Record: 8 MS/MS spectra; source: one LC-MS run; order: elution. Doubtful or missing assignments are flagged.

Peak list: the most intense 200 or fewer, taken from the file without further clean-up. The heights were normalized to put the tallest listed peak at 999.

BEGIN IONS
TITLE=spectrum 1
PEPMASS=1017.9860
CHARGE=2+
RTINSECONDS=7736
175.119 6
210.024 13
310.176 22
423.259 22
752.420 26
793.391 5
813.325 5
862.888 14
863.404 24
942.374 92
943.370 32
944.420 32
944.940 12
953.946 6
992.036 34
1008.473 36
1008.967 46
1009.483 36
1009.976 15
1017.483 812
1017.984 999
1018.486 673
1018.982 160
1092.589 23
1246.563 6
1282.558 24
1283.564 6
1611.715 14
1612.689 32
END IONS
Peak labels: {"310.18": "y2", "423.26": "y3", "752.42": "y6", "1092.59": "y9", "813.33": "b6", "942.37": "b7", "1282.56": "b10", "1611.72": "b13", "862.89": "b14++", "944.42": "b15++", "1008.47": "precursor-H2O++", "1017.48": "precursor++", "943.37": "b7 isotope", "1008.97": "precursor-H2O++ isotope", "1017.98": "precursor++ isotope", "1018.49": "precursor++ 2nd isotope", "1018.98": "precursor++ 3rd isotope", "1283.56": "b10 isotope"}
Best hit: FGYRC(+57.02)EEPKDLTDLYK picked at isotope +1
Match probability: 90%
Measured neutral mass: 2033.957 Da (M+1 peak)

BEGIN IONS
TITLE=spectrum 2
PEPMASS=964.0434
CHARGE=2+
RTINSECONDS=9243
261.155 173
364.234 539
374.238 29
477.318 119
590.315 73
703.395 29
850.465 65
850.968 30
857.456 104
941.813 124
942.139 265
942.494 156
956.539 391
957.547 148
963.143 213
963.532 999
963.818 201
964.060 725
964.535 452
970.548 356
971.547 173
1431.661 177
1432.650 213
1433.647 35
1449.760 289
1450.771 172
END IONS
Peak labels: {"261.16": "y2", "374.24": "y3", "590.32": "y5", "703.40": "y6", "956.54": "y9", "1449.76": "y13", "850.47": "y15++", "364.23": "b3", "477.32": "b4", "857.46": "b7", "970.55": "b8", "850.97": "y15++ isotope", "957.55": "y9 isotope", "971.55": "b8 isotope", "1450.77": "y13 isotope"}
Best hit: LLHIHENIPGVLSEINK picked at isotope +1
Match probability: 99%
Measured neutral mass: 1926.072 Da (M+1 peak)

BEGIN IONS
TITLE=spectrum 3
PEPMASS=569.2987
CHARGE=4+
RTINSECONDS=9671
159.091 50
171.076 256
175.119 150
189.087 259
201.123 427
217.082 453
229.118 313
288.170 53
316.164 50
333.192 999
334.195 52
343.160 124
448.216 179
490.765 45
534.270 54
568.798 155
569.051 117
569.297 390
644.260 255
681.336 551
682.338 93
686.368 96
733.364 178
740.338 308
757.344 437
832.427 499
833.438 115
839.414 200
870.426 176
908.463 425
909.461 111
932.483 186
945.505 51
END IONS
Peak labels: {"333.19": "y2", "448.22": "y3", "733.36": "y5", "832.43": "y6", "945.51": "y7", "217.08": "b2", "316.16": "y2-NH3", "189.09": "a2", "568.80": "precursor++++", "201.12": "internal DL-CO", "229.12": "internal DL", "159.09": "imm. W", "334.20": "y2 isotope", "569.05": "precursor++++ isotope", "569.30": "precursor++++ 2nd isotope", "833.44": "y6 isotope"}
Best hit: TDLDKGAHGITAFIVERDWK picked at isotope +2
Match probability: 90%
Measured neutral mass: 2273.166 Da (M+2 peak)

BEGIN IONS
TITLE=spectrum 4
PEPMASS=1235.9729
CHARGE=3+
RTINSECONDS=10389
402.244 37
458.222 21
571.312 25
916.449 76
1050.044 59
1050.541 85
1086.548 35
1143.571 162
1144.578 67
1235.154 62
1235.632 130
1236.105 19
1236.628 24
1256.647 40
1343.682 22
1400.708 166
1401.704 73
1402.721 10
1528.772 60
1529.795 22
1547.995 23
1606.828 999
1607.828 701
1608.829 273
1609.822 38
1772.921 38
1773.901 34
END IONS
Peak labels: {"1529.80": "y26++"}
Best hit: FDWVVEEGFAEIPSWHPAVDQVIPVAIRRWR picked at isotope +1
Match probability: 60%
Measured neutral mass: 3704.897 Da (M+1 peak)

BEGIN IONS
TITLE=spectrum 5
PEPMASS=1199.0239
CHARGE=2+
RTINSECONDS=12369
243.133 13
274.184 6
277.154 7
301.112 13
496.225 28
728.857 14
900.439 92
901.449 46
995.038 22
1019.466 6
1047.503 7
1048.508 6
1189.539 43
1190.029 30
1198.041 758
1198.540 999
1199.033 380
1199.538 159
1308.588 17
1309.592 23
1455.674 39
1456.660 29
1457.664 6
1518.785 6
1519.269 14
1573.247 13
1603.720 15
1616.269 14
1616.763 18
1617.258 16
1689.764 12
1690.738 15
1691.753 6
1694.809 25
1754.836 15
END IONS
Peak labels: {"496.23": "y4", "900.44": "y8", "1047.50": "y9", "1308.59": "y11", "1455.67": "y12", "1689.76": "y14", "243.13": "b2", "1189.54": "precursor-NH3++", "301.11": "internal AGGD", "901.45": "y8 isotope", "1048.51": "y9 isotope", "1309.59": "y11 isotope"}
Best hit: LEAGGDYSFFC(+57.02)TFPGHISMMK picked at isotope +2
Match probability: 90%
Measured neutral mass: 2396.033 Da (M+2 peak)

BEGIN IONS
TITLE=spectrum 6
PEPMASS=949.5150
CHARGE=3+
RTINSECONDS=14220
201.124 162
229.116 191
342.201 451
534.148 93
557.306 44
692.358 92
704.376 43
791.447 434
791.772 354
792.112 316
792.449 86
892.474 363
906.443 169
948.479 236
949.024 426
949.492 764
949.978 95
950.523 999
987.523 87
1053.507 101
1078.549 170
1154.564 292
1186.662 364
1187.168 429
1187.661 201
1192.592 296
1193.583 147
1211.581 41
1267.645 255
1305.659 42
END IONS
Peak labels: {"692.36": "y6", "892.47": "y8", "1078.55": "y9", "1192.59": "y10", "1305.66": "y11", "229.12": "b2", "342.20": "b3", "201.12": "a2"}
Best hit: DIIVPN(+0.98)KTFITGQLINWSLTDTVTR
Match probability: 55%
Alternatives: DIIVPNKTFITGQ(+0.98)LINWSLTDTVTR [20%]; DIIVPNKTFITGQLINWSLTDTVTR picked at isotope +1 [15%]
A deamidated peptide is hard to tell from a heavier isotope of the unmodified one.
Measured neutral mass: 2845.523 Da

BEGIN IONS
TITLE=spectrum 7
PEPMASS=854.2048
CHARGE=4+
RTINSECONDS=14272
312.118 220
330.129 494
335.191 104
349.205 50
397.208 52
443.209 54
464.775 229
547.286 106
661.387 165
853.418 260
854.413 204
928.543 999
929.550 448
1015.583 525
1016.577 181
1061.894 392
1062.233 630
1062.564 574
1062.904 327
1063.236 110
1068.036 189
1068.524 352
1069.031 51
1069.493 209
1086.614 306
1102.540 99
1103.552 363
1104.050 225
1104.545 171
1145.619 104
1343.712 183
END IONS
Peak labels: {"349.21": "y3", "1069.49": "y9", "1068.04": "y19++", "1103.55": "y20++", "1061.89": "y30+++", "397.21": "b4", "1062.23": "y30+++ isotope", "1062.56": "y30+++ 2nd isotope", "1062.90": "y30+++ 3rd isotope", "1104.05": "y20++ isotope", "1104.55": "y20++ 2nd isotope"}
Best hit: VEPALAGVKDILAGALRLPNDQTGDC(+57.02)QLFTTK picked at isotope +2
Match probability: 60%
Measured neutral mass: 3412.790 Da (M+2 peak)

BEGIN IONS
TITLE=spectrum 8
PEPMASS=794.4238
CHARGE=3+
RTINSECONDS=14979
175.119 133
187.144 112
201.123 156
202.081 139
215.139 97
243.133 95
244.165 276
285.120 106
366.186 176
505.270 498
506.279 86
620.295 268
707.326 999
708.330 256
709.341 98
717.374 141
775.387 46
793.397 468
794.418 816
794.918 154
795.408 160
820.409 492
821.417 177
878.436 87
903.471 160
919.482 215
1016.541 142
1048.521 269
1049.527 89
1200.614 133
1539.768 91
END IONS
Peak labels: {"175.12": "y1", "505.27": "y5", "620.30": "y6", "707.33": "y7", "820.41": "y8", "919.48": "y9", "1048.52": "y10", "775.39": "b8", "201.12": "internal LS", "215.14": "internal EI-CO", "243.13": "internal EI", "708.33": "y7 isotope", "821.42": "y8 isotope", "1049.53": "y10 isotope"}
Best hit: FGTATTPVLLSEIEVLSDGTATR picked at isotope +3
Match probability: 90%
Measured neutral mass: 2380.250 Da (M+3 peak)

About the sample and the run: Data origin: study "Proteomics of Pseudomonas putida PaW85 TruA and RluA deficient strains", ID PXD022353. Sample source (organism): Pseudomonas putida KT2440. The sample: strain: PaW85 (KT2440 isogenic); material: whole cells; genotype: wild type; medium: M9 glucose + casamino acids; time: mid-log phase. Proteolysis: trypsin. MS instrument: LTQ Orbitrap XL.